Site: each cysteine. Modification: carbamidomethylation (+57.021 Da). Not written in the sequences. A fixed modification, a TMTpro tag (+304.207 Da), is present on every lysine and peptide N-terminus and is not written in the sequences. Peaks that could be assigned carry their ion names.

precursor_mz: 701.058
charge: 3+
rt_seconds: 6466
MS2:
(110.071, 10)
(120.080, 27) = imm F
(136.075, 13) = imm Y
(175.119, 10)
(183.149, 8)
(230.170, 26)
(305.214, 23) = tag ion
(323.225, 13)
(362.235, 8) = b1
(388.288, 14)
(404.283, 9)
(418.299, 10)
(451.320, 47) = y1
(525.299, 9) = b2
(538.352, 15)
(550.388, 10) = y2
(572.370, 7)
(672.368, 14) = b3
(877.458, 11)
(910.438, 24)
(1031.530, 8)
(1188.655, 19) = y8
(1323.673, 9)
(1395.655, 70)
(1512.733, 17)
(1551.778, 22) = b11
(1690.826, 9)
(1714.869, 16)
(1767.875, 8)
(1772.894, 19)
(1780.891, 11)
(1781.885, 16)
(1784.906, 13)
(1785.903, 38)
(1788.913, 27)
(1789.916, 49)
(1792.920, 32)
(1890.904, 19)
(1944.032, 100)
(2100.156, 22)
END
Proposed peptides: {"GYFIQPTVFGDVK and a sodium ion in place of a proton (+21.982 Da), position not fixed by the fragments": "strong"}
From protein: Aldehyde dehydrogenase, mitochondrial (Aldh2, P47738) | Species: Mus musculus | Neutral mass: 2100.152 Da

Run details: The sample originates from Mus musculus. The sample: material: chondrocytes; extract: total protein (unenriched); fraction: 05. The peptides come from proteins digested with trypsin. Data were collected on Orbitrap Fusion Lumos.